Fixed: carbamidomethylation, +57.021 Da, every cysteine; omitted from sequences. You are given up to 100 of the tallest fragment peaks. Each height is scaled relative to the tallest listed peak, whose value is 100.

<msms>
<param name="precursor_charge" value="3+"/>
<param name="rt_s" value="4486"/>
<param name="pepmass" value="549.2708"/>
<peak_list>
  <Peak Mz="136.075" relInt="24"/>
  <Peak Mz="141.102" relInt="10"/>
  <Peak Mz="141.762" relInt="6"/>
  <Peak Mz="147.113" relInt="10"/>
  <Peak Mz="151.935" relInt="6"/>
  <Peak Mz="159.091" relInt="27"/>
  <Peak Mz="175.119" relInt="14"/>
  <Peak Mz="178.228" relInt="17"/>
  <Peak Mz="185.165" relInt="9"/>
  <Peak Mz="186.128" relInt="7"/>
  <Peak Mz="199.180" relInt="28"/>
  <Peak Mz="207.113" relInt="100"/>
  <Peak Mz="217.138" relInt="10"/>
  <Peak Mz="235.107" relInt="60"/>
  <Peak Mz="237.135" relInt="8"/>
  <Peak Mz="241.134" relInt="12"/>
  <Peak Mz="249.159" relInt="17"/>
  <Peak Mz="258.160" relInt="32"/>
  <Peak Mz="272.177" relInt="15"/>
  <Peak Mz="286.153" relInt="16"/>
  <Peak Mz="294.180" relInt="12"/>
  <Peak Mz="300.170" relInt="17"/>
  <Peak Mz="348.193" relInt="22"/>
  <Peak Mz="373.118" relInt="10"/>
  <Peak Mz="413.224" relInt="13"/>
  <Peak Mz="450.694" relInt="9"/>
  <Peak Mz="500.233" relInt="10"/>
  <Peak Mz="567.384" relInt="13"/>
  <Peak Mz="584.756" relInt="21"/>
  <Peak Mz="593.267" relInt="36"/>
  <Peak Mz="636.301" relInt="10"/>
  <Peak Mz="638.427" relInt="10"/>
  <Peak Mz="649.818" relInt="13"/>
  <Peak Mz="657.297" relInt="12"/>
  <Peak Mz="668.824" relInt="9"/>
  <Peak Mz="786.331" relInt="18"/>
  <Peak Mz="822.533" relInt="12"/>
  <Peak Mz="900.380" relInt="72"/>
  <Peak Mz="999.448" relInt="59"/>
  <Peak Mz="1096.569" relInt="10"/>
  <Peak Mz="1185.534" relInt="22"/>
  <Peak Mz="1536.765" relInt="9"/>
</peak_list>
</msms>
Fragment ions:
175.119 y1
413.224 y3
207.113 y3++
657.297 y5
786.331 y6
900.380 y7
450.694 y7++
999.448 y8
500.233 y8++
1185.534 y9
593.267 y9++
649.818 y10++
235.107 b2
348.193 b3
258.160 y2-H2O
584.756 y9-NH3++
272.177 internal IW-CO
286.153 internal WV
300.170 internal IW
159.091 imm W
Proposed sequence: SFLIWVNEEDHTR [almost certain, 99%]
Formula: C74H108N20O23 | Precursor mass error: +0.6 ppm | Bonds covered: 9 of 12 | From protein: Creatine kinase U-type, mitochondrial (Ckmt1, P30275) | Position in protein: 258-270 | Measured neutral mass: 1644.791 Da | Residues whose order the peaks leave open: S1-F2, E9-D10, H11-T12

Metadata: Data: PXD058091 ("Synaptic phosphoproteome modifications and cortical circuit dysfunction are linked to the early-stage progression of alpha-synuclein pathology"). Sample organism: Mus musculus. Sample conditions: strain: C57; material: sensorimotor cortex homogenate; treatment: alpha-synuclein preformed fibrils; time: 3 months post-injection; extract: phosphopeptide enrichment (PolyMAC). Digest: trypsin. Instrument = Orbitrap Fusion Lumos; fragmentation = HCD.